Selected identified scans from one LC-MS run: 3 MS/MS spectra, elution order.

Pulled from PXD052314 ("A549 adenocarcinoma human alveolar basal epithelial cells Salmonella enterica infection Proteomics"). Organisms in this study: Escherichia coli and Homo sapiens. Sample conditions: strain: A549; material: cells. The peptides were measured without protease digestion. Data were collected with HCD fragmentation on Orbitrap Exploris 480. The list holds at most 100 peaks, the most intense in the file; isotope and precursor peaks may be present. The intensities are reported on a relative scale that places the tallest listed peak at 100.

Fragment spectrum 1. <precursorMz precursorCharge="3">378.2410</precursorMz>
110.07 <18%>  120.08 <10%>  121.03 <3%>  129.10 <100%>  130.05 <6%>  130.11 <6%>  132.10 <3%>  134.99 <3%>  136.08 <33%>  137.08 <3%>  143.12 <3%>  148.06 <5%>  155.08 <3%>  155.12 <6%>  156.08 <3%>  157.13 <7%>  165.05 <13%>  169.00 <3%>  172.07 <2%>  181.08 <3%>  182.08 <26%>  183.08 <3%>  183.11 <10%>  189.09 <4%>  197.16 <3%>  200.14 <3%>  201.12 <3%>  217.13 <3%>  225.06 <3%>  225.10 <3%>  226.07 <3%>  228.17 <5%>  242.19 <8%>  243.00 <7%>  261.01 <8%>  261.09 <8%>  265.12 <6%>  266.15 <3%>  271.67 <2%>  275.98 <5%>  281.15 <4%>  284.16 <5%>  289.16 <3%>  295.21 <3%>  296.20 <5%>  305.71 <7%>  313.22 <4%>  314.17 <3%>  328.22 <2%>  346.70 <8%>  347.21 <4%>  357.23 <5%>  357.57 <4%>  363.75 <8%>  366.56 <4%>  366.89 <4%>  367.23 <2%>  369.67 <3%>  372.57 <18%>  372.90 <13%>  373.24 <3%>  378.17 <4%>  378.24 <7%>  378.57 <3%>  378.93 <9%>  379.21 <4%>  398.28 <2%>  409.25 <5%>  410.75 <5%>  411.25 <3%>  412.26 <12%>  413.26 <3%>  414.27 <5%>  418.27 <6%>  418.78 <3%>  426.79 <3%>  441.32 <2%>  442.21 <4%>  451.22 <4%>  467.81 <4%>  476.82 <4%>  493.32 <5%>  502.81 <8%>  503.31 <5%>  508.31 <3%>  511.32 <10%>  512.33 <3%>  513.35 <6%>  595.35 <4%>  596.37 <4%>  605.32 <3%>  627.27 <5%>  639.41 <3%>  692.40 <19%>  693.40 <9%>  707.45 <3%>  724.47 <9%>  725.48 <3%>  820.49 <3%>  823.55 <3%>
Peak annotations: immonium Y 136.08, immonium Y isotope 137.08, y1 182.08, y1 isotope 183.08, b2-NH3 183.11, b2 200.14, internal PSV-H2O 266.15, y2 281.15, internal PSV 284.16, b3-H2O 295.21, b3-NH3 296.20, b3 313.22, y6++ 346.70, y6++ isotope 347.21, parent-NH3+++ 372.57, parent-NH3+++ isotope 372.90, parent-NH3+++ 2nd isotope 373.24, parent+++ 378.24, parent+++ isotope 378.57, y3 409.25, y7++ 410.75, y7++ isotope 411.25, internal KPSV 412.26, internal KPSV isotope 413.26, internal SVKV 414.27, b8-NH3++ 418.27, b8-NH3++ isotope 418.78, b8++ 426.79, b4 441.32, b9-NH3++ 467.81, y9++ 502.81, y9++ isotope 503.31, y4 508.31, internal PSVKV 511.32, internal PSVKV isotope 512.33, y5 595.35, y6 692.40, y6 isotope 693.40, b7-NH3 707.45, b7 724.47, y7 820.49
Interpretation: KALKPSVKVY 99%
Molecular formula: C54H93N13O13
Calculated mass: 1131.7016 Da
Intensity explained: 43%
Taxon: Homo sapiens
Residues the ladder does not order: none

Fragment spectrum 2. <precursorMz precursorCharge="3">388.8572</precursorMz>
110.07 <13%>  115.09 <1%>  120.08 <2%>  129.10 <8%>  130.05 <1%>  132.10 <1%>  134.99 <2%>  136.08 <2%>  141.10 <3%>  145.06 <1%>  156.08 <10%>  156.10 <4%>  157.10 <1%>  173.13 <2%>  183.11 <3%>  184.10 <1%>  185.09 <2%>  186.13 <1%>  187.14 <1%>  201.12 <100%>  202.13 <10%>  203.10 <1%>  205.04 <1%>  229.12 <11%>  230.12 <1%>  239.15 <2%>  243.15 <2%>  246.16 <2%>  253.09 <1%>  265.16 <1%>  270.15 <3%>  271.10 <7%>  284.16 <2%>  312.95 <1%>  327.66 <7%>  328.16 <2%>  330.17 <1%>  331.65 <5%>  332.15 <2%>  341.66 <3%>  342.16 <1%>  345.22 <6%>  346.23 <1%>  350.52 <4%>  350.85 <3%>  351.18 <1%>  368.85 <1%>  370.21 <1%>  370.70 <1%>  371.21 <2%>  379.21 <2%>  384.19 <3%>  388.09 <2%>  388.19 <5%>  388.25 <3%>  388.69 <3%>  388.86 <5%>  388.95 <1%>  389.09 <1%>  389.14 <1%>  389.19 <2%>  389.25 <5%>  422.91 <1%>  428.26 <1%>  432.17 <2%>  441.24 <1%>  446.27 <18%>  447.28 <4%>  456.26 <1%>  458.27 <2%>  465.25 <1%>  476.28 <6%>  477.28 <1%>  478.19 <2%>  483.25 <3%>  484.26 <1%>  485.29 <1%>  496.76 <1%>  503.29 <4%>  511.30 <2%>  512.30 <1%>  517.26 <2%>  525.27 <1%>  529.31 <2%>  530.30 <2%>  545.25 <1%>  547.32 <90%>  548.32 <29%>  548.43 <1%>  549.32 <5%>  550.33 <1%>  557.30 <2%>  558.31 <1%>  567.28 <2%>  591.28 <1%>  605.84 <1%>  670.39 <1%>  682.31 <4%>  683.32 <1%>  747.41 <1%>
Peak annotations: immonium H 110.07, a2 145.06, y1 156.08, y2-H2O 253.09, y2 271.10, b6++ 341.66, b6++ isotope 342.16, y9+++ 350.52, y9+++ isotope 350.85, y9+++ 2nd isotope 351.18, y3 384.19, parent+++ 388.86, b4 432.17, y4-H2O 465.25, y4 483.25, y4 isotope 484.26, y8++ 496.76, a5 517.26, y9++ 525.27, b5 545.25, b6 682.31, b6 isotope 683.32
Interpretation: DGCRIHVIDH 90%
Molecular formula: C48H77N17O15S
Calculated mass: 1163.5506 Da
Intensity explained: 15%
Taxon: Homo sapiens
Residues the ladder does not order: C3-R4

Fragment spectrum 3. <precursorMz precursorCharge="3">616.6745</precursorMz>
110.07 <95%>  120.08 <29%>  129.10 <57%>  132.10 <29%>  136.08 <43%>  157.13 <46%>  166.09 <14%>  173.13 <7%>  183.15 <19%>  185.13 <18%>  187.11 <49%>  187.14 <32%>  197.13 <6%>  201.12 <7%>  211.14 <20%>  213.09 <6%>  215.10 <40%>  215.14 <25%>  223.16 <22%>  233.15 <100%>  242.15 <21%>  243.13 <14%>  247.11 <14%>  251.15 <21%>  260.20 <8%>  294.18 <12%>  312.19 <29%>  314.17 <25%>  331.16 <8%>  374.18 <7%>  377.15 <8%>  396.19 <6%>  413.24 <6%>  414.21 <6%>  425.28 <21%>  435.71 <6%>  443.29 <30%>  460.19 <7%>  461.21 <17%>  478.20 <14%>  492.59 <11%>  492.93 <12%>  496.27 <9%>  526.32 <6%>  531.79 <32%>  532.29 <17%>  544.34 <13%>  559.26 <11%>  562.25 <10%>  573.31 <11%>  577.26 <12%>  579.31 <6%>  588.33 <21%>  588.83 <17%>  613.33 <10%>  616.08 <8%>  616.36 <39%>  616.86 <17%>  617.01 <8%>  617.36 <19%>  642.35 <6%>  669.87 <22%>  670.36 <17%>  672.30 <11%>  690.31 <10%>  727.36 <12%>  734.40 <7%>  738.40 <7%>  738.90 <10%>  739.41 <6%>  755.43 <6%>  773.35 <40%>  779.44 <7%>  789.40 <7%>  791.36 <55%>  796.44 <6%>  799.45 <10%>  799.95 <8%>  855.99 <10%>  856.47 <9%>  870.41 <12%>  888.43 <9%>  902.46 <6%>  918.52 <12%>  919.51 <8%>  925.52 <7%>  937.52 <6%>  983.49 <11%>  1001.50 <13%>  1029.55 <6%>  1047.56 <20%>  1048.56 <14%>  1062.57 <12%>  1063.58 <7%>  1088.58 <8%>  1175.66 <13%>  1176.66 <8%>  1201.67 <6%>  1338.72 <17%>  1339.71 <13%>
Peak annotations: immonium H 110.07, y1 132.10, immonium Y 136.08, a2 223.16, y2-H2O 242.15, y2-NH3 243.13, b2 251.15, b9++ 496.27, b10++ 531.79, b10++ isotope 532.29, b11++ 588.33, b11++ isotope 588.83, b12++ 669.87, b12++ isotope 670.36, b13++ 738.40, b13++ isotope 738.90, b13++ 2nd isotope 739.41, y14++ 799.45, y14++ isotope 799.95, y15++ 855.99, b10 1062.57, b10 isotope 1063.58, b11 1175.66, b11 isotope 1176.66, b12 1338.72
Interpretation: HLIAREAEAAIYHLQL 99%
Molecular formula: C84H134N24O23
Calculated mass: 1847.0054 Da
Intensity explained: 29%
Taxon: Homo sapiens
Residues the ladder does not order: I3-A9, L14-Q15